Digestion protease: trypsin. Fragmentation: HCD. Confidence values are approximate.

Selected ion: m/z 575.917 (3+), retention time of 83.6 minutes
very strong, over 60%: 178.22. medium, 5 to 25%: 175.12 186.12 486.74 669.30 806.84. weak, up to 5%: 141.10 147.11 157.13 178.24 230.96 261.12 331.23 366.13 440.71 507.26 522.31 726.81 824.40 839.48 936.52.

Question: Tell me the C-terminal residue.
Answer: Arginine, symbol R.

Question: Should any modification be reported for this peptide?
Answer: Yes. Modification list: carbamidomethylation on C2.

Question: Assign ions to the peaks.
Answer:
y1 +R	175.12
y2 +R	331.23
y7²⁺	486.74
y10²⁺ +SYD	669.30
y11²⁺ +D	726.81
y12²⁺ +C(+57.02)	806.84
y6-NH3	824.40
internal DSY	366.13

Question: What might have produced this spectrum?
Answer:
  LC(+57.02)DSYDMFFTDRR: 99%